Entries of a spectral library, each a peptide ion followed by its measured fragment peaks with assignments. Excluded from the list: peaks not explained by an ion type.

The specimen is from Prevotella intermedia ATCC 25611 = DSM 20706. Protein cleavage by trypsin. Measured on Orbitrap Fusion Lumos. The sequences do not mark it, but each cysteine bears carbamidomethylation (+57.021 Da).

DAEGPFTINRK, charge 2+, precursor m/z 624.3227
- 102.055	16.5 <Imm-E>
- 120.081	5.7 <Imm-F>
- 127.086	8.0 <int(GP-CO)>
- 129.102	22.1 <y1-H2O>
- 147.113	9.1 <y1>
- 155.081	16.4 <int(GP)>
- 159.076	71.8 <a2>
- 169.061	4.5 <b2-H2O>
- 173.092	4.4 <int(AE-CO)>
- 187.071	100.0 <b2>
- 201.087	9.6 <int(AE)>
- 217.134	14.9 <int(PF-CO)>
- 245.129	7.4 <int(PF)>
- 258.109	4.8 <int(AEG)>
- 298.103	6.7 <b3-H2O>
- 302.151	5.2 <int(GPF)>
- 303.215	8.4 <y2>
- 316.114	24.5 <b3>
- 328.166	4.4 <int(PFT-H2O)>
- 346.177	5.5 <int(PFT)>
- 355.126	4.6 <b4-H2O>
- 373.136	12.0 <b4>
- 400.230	6.6 <y3-NH3>
- 403.199	4.8 <int(GPFT)>
- 417.258	33.1 <y3>
- 429.254	6.9 <y7-H2O++>
- 438.259	45.7 <y7++>
- 457.765	9.4 <y8-H2O++>
- 458.263	9.7 <y8-H2O++ isotope>
- 466.770	96.1 <y8++>
- 522.287	26.6 <y9-H2O++>
- 530.342	42.1 <y4>
- 531.292	30.6 <y9++>
- 566.810	15.4 <y10++>
- 567.312	20.5 <y10++ isotope>
- 615.318	8.9 <precursor-H2O++>
- 615.820	12.3 <precursor-H2O++ isotope>
- 631.390	84.1 <y5>
- 778.459	37.5 <y6>
- 858.486	7.5 <y7-NH3>
- 875.512	80.0 <y7>
- 915.508	9.8 <y8-NH3>
- 932.533	97.7 <y8>
- 1043.566	7.6 <y9-H2O>
- 1061.575	18.7 <y9>
Certainty: secure

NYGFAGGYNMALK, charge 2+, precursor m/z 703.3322
- 120.081	20.4 <Imm-F>
- 129.102	9.7 <y1-H2O>
- 130.086	5.1 <y1-NH3>
- 136.076	39.3 <Imm-Y>
- 147.113	12.0 <y1>
- 177.102	3.4 <int(GF-CO)>
- 205.097	6.9 <int(GF)>
- 221.092	3.2 <int(YG)>
- 250.119	100.0 <a2>
- 260.197	6.4 <y2>
- 261.087	10.9 <b2-NH3>
- 276.134	3.1 <int(GFA)>
- 278.114	66.4 <b2>
- 317.127	4.6 <b3-H2O>
- 318.109	9.7 <b3-NH3>
- 331.234	9.9 <y3>
- 335.135	41.9 <b3>
- 368.161	3.3 <int(YGF)>
- 454.209	3.7 <a4>
- 462.275	9.8 <y4>
- 482.204	3.1 <b4>
- 553.242	3.5 <b5>
- 576.318	10.9 <y5>
- 739.381	4.6 <y6>
- 796.404	11.1 <y7>
- 853.425	60.4 <y8>
- 924.461	59.3 <y9>
- 1071.528	18.5 <y10>
- 1128.551	59.8 <y11>
Certainty: secure

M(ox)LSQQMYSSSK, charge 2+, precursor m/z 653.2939
- 101.071	3.2 <Imm-Q>
- 129.102	10.3 <y1-H2O>
- 130.086	4.4 <y1-NH3>
- 136.076	73.4 <Imm-Y>
- 147.113	10.8 <y1>
- 173.128	7.0 <int(LS-CO)>
- 197.128	10.5 <b2-CH4SO>
- 201.123	4.9 <int(LS)>
- 216.097	3.9 <int(SQ)>
- 233.132	100.0 <a2>
- 234.145	9.8 <y2>
- 261.127	40.1 <b2>
- 284.160	5.3 <b3-CH4SO>
- 321.177	13.2 <y3>
- 330.148	4.1 <b3-H2O>
- 344.157	5.1 <int(SQQ)>
- 348.159	11.4 <b3>
- 390.199	3.3 <y4-H2O>
- 408.209	31.5 <y4>
- 475.197	4.9 <int(SQQM)>
- 571.273	34.6 <y5>
- 604.275	5.5 <b5>
- 621.294	11.2 <precursor-CH4SO++>
- 702.313	29.7 <y6>
- 812.360	4.9 <y7-H2O>
- 813.344	11.5 <y7-NH3>
- 830.370	22.8 <y7>
- 940.420	3.7 <y8-H2O>
- 941.404	13.5 <y8-NH3>
- 958.429	24.0 <y8>
- 1027.451	9.9 <y9-H2O>
- 1028.440	12.0 <y9-NH3>
- 1045.460	82.6 <y9>
- 1142.447	15.6 <b10-NH3>
- 1158.547	7.8 <y10>
Certainty: secure

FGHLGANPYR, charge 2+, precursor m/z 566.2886
- 110.071	41.1 <Imm-H>
- 120.081	4.2 <Imm-F>
- 158.092	1.2 <y1-NH3>
- 167.093	2.6 <int(GH-CO)>
- 175.119	10.3 <y1>
- 177.102	1.0 <a2>
- 195.088	10.8 <int(GH)>
- 205.098	1.6 <b2>
- 223.156	14.0 <int(HL-CO)>
- 251.150	13.8 <int(HL)>
- 308.172	4.9 <int(GHL)>
- 314.162	3.7 <a3>
- 324.146	7.6 <b3-H2O>
- 342.157	62.7 <b3>
- 418.209	8.3 <y3-NH3>
- 427.246	8.9 <a4>
- 435.236	10.1 <y3>
- 455.240	8.9 <b4>
- 464.244	28.8 <y8++>
- 464.745	29.7 <y8++ isotope>
- 492.755	7.4 <y9++>
- 512.262	2.2 <b5>
- 532.252	2.8 <y4-NH3>
- 549.277	8.7 <y4>
- 557.284	4.1 <precursor-H2O++>
- 583.299	2.0 <b6>
- 620.316	8.8 <y5>
- 660.311	2.4 <y6-NH3>
- 677.337	100.0 <y6>
- 697.343	3.8 <b7>
- 773.400	1.4 <y7-NH3>
- 790.421	60.3 <y7>
- 927.480	2.5 <y8>
- 984.500	1.5 <y9>
Certainty: secure